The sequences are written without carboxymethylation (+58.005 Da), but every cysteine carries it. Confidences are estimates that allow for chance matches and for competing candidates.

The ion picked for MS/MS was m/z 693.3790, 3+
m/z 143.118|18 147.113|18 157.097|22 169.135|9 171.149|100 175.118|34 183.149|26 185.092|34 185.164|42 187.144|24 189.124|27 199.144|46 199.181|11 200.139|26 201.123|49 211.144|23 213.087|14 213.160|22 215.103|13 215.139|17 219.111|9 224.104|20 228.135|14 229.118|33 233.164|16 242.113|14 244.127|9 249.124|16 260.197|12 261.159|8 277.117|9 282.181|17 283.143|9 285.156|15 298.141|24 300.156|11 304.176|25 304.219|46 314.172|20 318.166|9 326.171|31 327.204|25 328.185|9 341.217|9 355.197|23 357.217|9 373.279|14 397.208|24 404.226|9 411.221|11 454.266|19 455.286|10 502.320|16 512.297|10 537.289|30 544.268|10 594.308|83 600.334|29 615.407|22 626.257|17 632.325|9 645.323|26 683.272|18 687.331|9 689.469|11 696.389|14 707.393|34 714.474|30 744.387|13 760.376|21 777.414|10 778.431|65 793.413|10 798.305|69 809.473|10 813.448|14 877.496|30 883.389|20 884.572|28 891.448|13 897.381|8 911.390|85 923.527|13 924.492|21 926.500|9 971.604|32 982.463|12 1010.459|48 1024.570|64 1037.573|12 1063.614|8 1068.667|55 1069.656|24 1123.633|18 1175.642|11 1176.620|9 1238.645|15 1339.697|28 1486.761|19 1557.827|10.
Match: DIMEHGDLVPSGIVLELLK (confidence 0.99)
Modified residues: none
Elemental formula: C93H156N22O29S
Monoisotopic mass: 2077.1129 Da
Precursor mass error: +1.1 ppm
Matched intensity: 31%
Bond coverage: 14 of 18
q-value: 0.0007
Fragment matches: y1 at 147.113, y2 at 260.197, y3 at 373.279, y3^2 at 187.144, y4 at 502.320, y5 at 615.407, y6 at 714.474, y8 at 884.572, y9 at 971.604, y10 at 1068.667, b2 at 229.118, b5 at 626.257, b6 at 683.272, b7 at 798.305, b8 at 911.390, b9 at 1010.459, a2 at 201.123, a8 at 883.389, a9 at 982.463, PSG-H2O internal at 224.104, PSG internal at 242.113, DLV internal at 328.185, PSGI internal at 355.197, PSGIV internal at 454.266, IVLE internal at 455.286

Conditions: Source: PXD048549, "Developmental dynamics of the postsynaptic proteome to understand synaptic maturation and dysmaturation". Species in the dataset: Callithrix jacchus and Mus musculus. Recorded for this sample: health: normal; time: adult; extract: postsynaptic density fraction. Digestion of the proteins employed trypsin. MS/MS on Q Exactive HF-X, fragmentation by HCD.